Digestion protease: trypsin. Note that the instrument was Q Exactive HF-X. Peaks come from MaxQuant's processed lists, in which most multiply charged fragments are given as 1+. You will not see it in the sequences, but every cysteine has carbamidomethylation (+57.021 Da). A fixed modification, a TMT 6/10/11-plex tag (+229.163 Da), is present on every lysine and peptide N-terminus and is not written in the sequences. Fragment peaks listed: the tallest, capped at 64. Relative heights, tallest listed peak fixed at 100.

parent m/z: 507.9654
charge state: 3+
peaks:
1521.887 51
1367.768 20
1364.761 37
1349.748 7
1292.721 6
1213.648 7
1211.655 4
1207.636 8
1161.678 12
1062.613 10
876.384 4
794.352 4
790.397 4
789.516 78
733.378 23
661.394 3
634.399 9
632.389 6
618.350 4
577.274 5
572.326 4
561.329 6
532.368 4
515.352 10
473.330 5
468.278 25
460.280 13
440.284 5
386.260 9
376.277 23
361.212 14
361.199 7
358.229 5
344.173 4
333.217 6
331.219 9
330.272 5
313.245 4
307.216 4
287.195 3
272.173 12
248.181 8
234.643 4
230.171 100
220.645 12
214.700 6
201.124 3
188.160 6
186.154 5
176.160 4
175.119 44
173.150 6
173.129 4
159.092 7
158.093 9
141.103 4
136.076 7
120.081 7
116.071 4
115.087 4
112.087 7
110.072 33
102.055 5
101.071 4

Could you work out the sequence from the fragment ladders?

The neutral mass of the precursor (m/z 507.9654, 3+) is 1520.874 Da.

The y ladder begins at 19.018 (water plus a proton) and is read from the C-terminus:
y1 175.119: +156.101 = R
y? 789.516: +614.397 = an unassigned stretch
y? 1062.613: +273.097 = a mass that would fit C(+57.02) + L/I, or S + W
y? 1161.678: +99.065 = V
Delta (MH+ - last y): 360.20 = M with the terminal +229.16

b ions read from the N-terminal end; the starting point is a proton (1.007):
b1 361.212: +360.205 = M with the terminal +229.16
b2 460.280: +99.068 = V
b3 561.329: +101.049 = T
b4 618.350: +57.021 = G
b5 733.378: +115.028 = a gap consistent with D
b6 790.397: +57.019 = G

Given the precursor mass, the b ion at 790.397 and the y ion at 175.119 break bonds that are 557.37 apart: an unassigned stretch

Putting the steps together: MVTG<gap 115.028>G<gap 557.37>R. This is not a full sequence.

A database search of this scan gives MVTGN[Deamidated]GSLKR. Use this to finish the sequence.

115.028 Da is N[Deamidated], whose residues add up to 115.027.
557.37 Da is SLK[TMT6plex], whose residues add up to 557.374.
Its calculated mass is 1520.875 Da, and the precursor gives 1520.874.

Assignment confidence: firm, 99%
Ions assigned: Imm-R-17 at 112.087, y1-17 at 158.093, y1 at 175.119, cleaved tag at 230.171, a1 at 333.217, b1 at 361.212, y5-18(2+) at 386.260, b2 at 460.280, y2-17 at 515.352, b3 at 561.329, b4 at 618.350, b5 at 733.378, y5 at 789.516, b6 at 790.397, y8 at 1062.613, y9 at 1161.678, p at 1521.887